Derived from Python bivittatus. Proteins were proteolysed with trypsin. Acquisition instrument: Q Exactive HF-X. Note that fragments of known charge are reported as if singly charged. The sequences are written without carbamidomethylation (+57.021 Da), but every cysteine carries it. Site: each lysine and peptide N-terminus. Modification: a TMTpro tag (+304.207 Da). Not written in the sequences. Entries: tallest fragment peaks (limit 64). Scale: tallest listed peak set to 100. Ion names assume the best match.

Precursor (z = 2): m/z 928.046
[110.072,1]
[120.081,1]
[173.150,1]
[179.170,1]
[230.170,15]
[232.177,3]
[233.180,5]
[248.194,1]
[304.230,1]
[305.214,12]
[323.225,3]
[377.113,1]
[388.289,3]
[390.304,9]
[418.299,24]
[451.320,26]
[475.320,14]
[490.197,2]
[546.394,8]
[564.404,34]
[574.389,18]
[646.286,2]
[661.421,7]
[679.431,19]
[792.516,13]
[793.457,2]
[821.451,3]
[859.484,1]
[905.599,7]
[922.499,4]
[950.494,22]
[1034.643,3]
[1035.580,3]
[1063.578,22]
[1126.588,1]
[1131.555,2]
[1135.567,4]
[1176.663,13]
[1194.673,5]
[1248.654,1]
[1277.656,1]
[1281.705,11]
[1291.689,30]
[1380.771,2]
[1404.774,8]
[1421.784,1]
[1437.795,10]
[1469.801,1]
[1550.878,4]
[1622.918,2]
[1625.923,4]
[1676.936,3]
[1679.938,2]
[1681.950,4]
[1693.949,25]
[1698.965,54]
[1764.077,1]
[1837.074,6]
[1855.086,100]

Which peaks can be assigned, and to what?
305.21 -> intact tag, 377.11 -> int SCE, 390.30 -> a1, 418.30 -> b1, 451.32 -> y1, 475.32 -> b2, 490.20 -> int SCEI, 546.39 -> a3, 564.40 -> y2, 574.39 -> b3, 661.42 -> b4, 679.43 -> y3, 792.52 -> y4, 793.46 -> a5, 821.45 -> b5, 905.60 -> y5, 922.50 -> a6, 950.49 -> b6, 1034.64 -> y6, 1035.58 -> a7, 1063.58 -> b7, 1176.66 -> b8, 1194.67 -> y7, 1281.71 -> y8, 1291.69 -> b9, 1380.77 -> y9, 1404.77 -> b10, 1437.80 -> y10, 1855.09 -> parent

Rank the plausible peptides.
1. LGVSCEIIDLK - secure, 99%

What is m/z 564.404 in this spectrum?
It is y2 at m/z 564.404: the last 2 residues (LK), charge 1+.

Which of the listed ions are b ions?
b1, b2, b3, b4, b5, b6, b7, b8, b9 and b10.